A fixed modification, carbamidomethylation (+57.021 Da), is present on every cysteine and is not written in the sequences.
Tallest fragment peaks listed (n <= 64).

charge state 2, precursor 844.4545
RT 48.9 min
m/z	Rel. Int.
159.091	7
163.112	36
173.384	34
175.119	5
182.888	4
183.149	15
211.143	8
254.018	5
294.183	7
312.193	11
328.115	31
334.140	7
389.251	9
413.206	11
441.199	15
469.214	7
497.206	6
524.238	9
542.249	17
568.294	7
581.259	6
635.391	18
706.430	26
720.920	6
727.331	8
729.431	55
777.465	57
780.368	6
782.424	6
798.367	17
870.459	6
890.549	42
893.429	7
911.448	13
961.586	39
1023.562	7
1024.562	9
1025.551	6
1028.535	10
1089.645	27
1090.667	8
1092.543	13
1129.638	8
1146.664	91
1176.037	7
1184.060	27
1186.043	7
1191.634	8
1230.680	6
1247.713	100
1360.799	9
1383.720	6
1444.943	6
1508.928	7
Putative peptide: N[+0.9840]DPITGQAIAAFVTLR
Est. probability: 0.99
Theoretical neutral mass: 1686.8941 Da; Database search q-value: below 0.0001; Neutral mass: 1686.894 Da
Fragment ions: 175.12 y1, 389.25 y3, 635.39 y5, 706.43 y6, 777.47 y7, 890.55 y8, 961.59 y9, 1089.65 y10, 1146.66 y11, 1247.71 y12, 1360.80 y13, 729.43 y14 2+, 328.12 b3, 441.20 b4, 542.25 b5, 727.33 b7, 798.37 b8, 911.45 b9, 1129.64 y11-NH3, 1230.68 y12-NH3, 720.92 y14-NH3 2+, 524.24 b5-H2O, 581.26 b6-H2O, 893.43 b9-H2O, 413.21 a4, 183.15 internal PI-CO, 211.14 internal PI, 294.18 internal PIT-H2O, 312.19 internal PIT

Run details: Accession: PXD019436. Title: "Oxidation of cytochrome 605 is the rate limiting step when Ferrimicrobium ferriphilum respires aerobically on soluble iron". Sample from Ferrimicrobium acidiphilum DSM 19497. The sample: strain: DSM 19497; material: cells. Protease: trypsin. Spectra from Orbitrap Fusion, fragmentation method HCD.